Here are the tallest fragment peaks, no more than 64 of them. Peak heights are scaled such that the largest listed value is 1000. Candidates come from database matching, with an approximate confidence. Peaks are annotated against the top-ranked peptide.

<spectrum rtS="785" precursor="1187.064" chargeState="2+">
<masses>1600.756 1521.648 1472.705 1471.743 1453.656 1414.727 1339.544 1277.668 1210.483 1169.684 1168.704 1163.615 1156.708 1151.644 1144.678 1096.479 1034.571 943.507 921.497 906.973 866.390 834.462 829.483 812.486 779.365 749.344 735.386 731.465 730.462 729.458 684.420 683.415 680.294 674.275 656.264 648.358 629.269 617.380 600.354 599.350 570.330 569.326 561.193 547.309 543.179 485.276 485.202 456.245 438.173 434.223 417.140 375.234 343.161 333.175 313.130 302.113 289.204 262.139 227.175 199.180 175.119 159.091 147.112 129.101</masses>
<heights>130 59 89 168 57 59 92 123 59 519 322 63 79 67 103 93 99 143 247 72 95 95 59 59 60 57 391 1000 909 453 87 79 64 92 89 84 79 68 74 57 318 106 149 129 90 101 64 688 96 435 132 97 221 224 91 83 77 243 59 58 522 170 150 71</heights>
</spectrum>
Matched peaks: 129.101 y1-H2O, 147.112 y1, 159.091 W immonium, 262.139 y2, 313.130 b3-H2O, 333.175 y3, 417.140 internal WDD, 434.223 y4, 438.173 internal EGHN, 543.179 b5-H2O, 547.309 y5, 561.193 b5, 648.358 y6, 656.264 b6-H2O, 674.275 b6, 735.386 y7, 834.462 y8, 906.973 y17 2+, 921.497 y9, 1034.571 y10, 1096.479 b10, 1163.615 y11, 1277.668 y12, 1339.544 b12, 1414.727 y13, 1471.743 y14, 1521.648 b14-H2O, 1600.756 y15
Possible identities:
#1 GSWDDLVEGHNELSVSTLTADK (firm)
Modifications: none
Molecular formula: C101H157N27O39
Share of listed intensity explained: 36%
Backbone bonds with an ion: 17 of 21
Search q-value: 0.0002
Residues whose order the peaks leave open: G1-D5

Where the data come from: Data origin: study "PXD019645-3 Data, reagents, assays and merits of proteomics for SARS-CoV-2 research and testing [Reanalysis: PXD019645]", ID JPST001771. The digestion used trypsin. Spectrometer: Orbitrap Fusion Lumos.